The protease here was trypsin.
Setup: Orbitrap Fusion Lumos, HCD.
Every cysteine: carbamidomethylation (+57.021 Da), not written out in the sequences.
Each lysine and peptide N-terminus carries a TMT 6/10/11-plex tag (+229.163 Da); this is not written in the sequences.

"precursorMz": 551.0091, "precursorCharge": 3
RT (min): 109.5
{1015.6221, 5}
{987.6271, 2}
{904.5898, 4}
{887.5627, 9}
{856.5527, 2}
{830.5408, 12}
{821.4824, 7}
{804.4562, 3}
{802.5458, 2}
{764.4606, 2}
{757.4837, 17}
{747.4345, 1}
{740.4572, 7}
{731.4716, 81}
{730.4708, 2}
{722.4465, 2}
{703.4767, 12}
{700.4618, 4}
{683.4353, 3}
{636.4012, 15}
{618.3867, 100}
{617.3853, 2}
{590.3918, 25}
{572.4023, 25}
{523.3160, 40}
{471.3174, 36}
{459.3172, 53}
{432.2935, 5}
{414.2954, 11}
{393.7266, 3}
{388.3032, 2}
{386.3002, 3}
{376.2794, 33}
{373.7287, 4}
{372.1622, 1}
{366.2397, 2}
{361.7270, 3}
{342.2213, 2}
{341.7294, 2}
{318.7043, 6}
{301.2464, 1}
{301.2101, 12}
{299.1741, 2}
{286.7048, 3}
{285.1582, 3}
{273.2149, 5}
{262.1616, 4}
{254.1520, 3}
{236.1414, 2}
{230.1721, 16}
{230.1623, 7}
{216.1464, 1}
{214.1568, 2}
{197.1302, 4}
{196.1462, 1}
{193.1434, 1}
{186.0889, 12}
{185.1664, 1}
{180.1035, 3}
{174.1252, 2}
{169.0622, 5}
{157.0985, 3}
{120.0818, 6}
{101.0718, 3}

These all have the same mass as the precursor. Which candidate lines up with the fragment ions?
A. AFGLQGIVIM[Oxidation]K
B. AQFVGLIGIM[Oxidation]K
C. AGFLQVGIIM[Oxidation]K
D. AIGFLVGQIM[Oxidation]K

D
Ion matches (b and y): 8 for A, 7 for B, 8 for C and 15 for D.

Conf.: 0.99
Annotated peaks:
  101.0718 Q immonium
  120.0818 F immonium
  157.0985 internal VG
  186.0889 internal GQ
  230.1623 y2-CH4SO(2+)
  230.1721 whole tag
  262.1616 y2(2+)
  273.2149 a1
  285.1582 internal VGQ
  286.7048 y3-CH4SO(2+)
  299.1741 internal GQI
  301.2101 b1
  318.7043 y3(2+)
  376.2794 y1
  386.3002 a2
  414.2954 b2
  459.3172 y2-CH4SO
  471.3174 b3
  523.3160 y2
  572.4023 y3-CH4SO
  590.3918 a4
  618.3867 b4
  636.4012 y3
  700.4618 y4-CH4SO
  703.4767 a5
  731.4716 b5
  747.4345 y4-NH3
  757.4837 y5-CH4SO
  764.4606 y4
  802.5458 a6
  804.4562 y5-NH3
  821.4824 y5
  830.5408 b6
  856.5527 y6-CH4SO
  887.5627 b7
  987.6271 a8
  1015.6221 b8